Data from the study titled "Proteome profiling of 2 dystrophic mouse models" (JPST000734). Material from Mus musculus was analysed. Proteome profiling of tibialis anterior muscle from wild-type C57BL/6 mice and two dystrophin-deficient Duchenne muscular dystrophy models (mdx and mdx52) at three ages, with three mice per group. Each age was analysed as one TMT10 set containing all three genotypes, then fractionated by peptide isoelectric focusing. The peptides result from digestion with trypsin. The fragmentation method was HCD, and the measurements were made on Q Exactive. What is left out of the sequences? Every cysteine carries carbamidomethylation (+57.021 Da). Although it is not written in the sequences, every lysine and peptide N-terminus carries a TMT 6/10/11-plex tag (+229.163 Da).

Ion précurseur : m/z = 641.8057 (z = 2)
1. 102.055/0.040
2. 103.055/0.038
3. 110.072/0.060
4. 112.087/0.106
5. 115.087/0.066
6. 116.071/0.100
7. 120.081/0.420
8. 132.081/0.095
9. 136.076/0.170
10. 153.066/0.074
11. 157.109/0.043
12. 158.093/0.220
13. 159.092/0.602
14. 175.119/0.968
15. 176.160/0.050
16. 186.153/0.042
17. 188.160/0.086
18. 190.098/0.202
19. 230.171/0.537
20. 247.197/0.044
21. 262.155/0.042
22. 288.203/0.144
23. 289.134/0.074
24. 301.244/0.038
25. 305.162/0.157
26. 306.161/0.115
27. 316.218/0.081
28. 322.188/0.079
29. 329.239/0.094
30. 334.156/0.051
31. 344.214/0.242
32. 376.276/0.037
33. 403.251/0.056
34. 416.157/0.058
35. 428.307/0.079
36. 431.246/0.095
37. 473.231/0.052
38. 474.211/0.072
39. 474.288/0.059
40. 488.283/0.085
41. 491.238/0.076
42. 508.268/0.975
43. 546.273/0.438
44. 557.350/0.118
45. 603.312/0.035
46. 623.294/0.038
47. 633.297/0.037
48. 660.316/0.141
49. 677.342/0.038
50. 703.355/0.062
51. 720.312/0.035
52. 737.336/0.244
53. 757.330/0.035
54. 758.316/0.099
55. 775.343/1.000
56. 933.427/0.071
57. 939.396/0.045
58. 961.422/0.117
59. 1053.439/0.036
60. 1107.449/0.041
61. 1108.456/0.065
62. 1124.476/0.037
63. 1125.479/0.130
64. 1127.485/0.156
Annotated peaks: imm(R-NH3) 112.09, imm(F) 120.08, y1-H2O 157.11, y1-NH3 158.09, imm(W) 159.09, y1 175.12, intact tag 230.17, y2-NH3 305.16, WF-CO internal 306.16, a1 316.22, y2 322.19, WF internal 334.16, b1 344.21, a2 403.25, NDW internal 416.16, b2 431.25, y3-NH3 491.24, y3 508.27, b3 546.27, y4 623.29, parent-NH3^2 633.30, b4 660.32, y5-NH3 720.31, y5 737.34, b5-H2O 757.33, b5-NH3 758.32, b5 775.34, a6 933.43, y7 939.40, b6 961.42
Candidates: {"NSDNDWFR": "near certain"}
Elemental formula: C53[13C]4H80N15[15N]O18 | Precursor error: +2.1 ppm | Bonds covered: 7 of 7 | Taxon: Mus musculus | Precursor neutral mass: 1281.597 Da | Order not fixed by the main ion series: none